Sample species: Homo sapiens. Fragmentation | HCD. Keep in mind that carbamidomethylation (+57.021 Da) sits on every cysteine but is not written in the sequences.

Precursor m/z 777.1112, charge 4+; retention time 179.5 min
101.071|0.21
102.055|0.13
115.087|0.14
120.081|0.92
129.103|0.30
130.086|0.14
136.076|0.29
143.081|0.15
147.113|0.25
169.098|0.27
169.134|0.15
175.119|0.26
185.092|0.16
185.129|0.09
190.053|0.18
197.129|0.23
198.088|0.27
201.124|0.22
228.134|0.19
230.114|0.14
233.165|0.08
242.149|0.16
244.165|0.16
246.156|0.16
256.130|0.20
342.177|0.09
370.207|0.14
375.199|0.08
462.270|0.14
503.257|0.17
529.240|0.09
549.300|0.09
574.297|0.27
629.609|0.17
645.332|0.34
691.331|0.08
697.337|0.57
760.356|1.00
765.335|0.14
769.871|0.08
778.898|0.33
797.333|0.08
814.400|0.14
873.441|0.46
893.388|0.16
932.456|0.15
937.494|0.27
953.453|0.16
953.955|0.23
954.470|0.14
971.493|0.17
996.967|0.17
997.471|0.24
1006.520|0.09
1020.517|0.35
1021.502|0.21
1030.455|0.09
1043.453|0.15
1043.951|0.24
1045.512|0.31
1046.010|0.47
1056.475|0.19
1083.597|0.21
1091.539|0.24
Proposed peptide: PASPAEEDKMPPYDEQTQAFIDAAQEAR
Confidence: 99%
Runners-up: nothing close
Calculated monoisotopic mass: 3104.4033 Da
Precursor mass error: +4.0 ppm
Measured neutral mass: 3104.416 Da
Order not fixed by the main ion series: P1-A2, P4-D8, K9-M10, P11-Q16, T17-Q18
Peak annotations:
175.119 y1 +R
246.156 y2 +A
375.199 y3 +E
503.257 y4 +Q
574.297 y5 +A
645.332 y6 +A
760.356 y7 +D
873.441 y8 +I
1020.517 y9 +F
1091.539 y10 +A
169.098 b2 +PA
256.130 b3 +S
797.333 b8
1056.475 b10 +KM
893.388 b16++
1043.453 b19++ +TQA
228.134 a3
115.087 internal AA-CO
143.081 internal AA
185.092 internal SP
230.114 internal QT
101.071 imm. Q
102.055 imm. E
120.081 imm. F
136.076 imm. Y
1043.951 b19++ isotope